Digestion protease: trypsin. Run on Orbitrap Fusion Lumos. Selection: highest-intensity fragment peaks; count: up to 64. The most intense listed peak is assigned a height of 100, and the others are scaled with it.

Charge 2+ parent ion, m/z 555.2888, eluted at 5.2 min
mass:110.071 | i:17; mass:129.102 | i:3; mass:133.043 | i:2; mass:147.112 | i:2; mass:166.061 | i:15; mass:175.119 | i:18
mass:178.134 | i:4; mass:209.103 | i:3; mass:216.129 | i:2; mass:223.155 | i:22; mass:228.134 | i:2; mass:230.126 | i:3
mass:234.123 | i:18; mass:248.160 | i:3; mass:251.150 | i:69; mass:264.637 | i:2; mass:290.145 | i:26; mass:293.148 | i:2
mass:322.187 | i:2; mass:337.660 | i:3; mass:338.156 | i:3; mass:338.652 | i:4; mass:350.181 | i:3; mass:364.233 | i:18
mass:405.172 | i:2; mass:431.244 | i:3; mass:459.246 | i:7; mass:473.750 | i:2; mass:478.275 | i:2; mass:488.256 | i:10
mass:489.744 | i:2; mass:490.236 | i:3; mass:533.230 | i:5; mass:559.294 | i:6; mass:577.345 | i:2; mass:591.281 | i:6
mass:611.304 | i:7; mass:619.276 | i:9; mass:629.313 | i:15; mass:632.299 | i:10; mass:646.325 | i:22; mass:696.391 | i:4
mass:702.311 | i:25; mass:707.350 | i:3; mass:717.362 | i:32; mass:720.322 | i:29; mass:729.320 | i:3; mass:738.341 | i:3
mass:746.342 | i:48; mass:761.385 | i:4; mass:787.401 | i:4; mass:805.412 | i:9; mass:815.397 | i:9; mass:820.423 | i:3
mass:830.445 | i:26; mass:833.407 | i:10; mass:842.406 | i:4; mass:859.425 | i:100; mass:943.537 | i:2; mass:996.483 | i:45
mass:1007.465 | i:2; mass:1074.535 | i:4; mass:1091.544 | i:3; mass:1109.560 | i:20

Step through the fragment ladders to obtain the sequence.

Neutral precursor mass: 1108.563 Da, from m/z 555.2888 at charge 2+.

Series: y; read from: C-terminus; start: water plus a proton (19.018):
y1 175.119: +156.101 = R
y2 290.145: +115.026 = D
y3 405.172: +115.027 = D
y4 533.230: +128.058 = Q
y5 632.299: +99.069 = V
y6 746.342: +114.043 = N
y7 859.425: +113.083 = L/I
y8 996.483: +137.058 = H
Gap between the last y ion and the whole peptide (MH+): 113.09 = L/I

Take a proton (1.007) as the start and read the b series from the N-terminus:
b2 251.150: +250.143 = possibly H + L/I (order not shown)
b3 364.233: +113.083 = L/I
b4 478.275: +114.042 = N
b5 577.345: +99.070 = V
b7 820.423: +243.078 = possibly D + Q, or E + N (order not shown)
Interval from the last b ion to the full peptide (MH+ less H2O): 271.14 = possibly D + R (order not shown)

Peptide: LHLNVQDDR | calculated mass: 1108.563 Da. The mass differences alone cannot distinguish L from I.

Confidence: 99%
Labelled peaks: {"110.071": "Imm-H", "175.119": "y1", "223.155": "a2", "228.134": "int LN", "251.150": "b2", "290.145": "y2", "364.233": "b3", "405.172": "y3", "478.275": "b4", "489.744": "y8-H2O++", "490.236": "y8-NH3++", "533.230": "y4", "577.345": "b5", "632.299": "y5", "729.320": "y6-NH3", "746.342": "y6", "820.423": "b7", "842.406": "y7-NH3", "859.425": "y7", "996.483": "y8", "1109.560": "precursor"}